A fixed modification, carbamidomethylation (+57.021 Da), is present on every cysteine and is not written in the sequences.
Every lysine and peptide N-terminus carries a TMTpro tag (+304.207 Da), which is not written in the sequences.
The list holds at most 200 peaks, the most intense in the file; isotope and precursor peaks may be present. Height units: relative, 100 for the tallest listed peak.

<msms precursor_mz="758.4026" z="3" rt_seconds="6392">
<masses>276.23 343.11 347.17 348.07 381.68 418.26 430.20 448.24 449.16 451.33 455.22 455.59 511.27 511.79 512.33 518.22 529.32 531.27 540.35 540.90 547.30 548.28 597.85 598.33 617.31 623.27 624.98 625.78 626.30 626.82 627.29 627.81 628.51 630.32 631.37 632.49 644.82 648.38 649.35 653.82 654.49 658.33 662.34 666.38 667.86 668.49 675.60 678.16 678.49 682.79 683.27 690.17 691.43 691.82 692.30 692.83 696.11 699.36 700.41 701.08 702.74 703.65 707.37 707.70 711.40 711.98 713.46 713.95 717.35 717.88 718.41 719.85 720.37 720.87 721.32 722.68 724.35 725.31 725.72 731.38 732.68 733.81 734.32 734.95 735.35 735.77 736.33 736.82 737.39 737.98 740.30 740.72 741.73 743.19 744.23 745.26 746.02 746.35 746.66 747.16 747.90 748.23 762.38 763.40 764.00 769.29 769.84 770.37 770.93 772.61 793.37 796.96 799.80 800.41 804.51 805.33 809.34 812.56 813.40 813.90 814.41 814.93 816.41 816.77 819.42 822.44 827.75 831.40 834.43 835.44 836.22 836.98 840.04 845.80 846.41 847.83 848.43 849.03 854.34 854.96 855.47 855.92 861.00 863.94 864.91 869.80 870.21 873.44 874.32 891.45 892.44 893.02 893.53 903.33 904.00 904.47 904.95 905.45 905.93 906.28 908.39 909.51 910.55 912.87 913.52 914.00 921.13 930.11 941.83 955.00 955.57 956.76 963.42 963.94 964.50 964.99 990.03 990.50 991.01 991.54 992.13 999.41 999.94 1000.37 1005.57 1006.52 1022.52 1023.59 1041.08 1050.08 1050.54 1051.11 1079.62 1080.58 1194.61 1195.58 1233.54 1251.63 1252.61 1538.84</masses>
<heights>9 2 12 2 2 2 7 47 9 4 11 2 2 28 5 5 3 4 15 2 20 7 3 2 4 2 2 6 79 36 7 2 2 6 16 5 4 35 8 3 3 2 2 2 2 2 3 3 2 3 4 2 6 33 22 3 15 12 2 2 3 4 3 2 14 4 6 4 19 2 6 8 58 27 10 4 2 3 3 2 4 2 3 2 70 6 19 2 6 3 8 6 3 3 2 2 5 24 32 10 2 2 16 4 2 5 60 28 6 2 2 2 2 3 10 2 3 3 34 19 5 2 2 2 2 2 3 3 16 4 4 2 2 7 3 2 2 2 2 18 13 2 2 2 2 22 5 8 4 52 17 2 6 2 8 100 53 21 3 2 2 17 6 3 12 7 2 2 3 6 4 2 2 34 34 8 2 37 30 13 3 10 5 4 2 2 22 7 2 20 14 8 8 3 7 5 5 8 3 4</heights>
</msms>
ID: NVIMFLGDGMGVSTVTATR
Certainty: 99%
Chemical formula: C92[13C]7H166N24[15N]2O30S2
Calculated monoisotopic mass: 2272.1880 Da
Precursor error: -0.9 ppm
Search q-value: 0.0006
Taxon: Macaca mulatta
Stretches of unproven order: N1-V2, L6-D8
Assignments: 276.23 -> y2, 347.17 -> y3, 430.20 -> y4-H2O, 448.24 -> y4, 449.16 -> y4 isotope, 455.22 -> b5 2+, 511.79 -> y10 2+, 518.22 -> b2, 529.32 -> y5-H2O, 540.35 -> y11 2+, 547.30 -> y5, 548.28 -> y5 isotope, 626.30 -> y13 2+ or b9 2+, 630.32 -> y6-H2O, 631.37 -> b3, 632.49 -> b3 isotope, 648.38 -> y6, 649.35 -> y6 isotope, 691.82 -> b10 2+, 711.40 -> b11-H2O 2+, 717.35 -> y7-H2O, 720.37 -> b11 2+, 735.35 -> y7, 762.38 -> b4, 763.40 -> b4 isotope, 769.84 -> b12 2+, 804.51 -> b13-H2O 2+, 813.40 -> b13 2+, 816.41 -> y8-H2O, 834.43 -> y8, 835.44 -> y8 isotope, 854.96 -> b14-H2O 2+, 891.45 -> y9, 904.47 -> b15-H2O 2+, 909.51 -> b5, 910.55 -> b5 isotope, 913.52 -> b15 2+, 964.50 -> b16 2+, 990.50 -> b17-H2O 2+, 999.41 -> b17 2+, 1022.52 -> y10 or b6, 1050.08 -> b18 2+, 1079.62 -> b7 or y11, 1251.63 -> y13 or b9, 1538.84 -> b12

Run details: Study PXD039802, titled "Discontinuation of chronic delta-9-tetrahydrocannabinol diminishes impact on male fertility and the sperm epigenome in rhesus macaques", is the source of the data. The sample derives from Macaca mulatta. Experimental condition: run type: fraction series; material: seminal fluid; mixed conditions: pre-THC, moderate THC, heavy THC and post-discontinuation samples plus pooled reference. Digest: trypsin. Instrument for these spectra: Orbitrap Fusion. Fragment masses are of low resolution, good to about 0.5 m/z.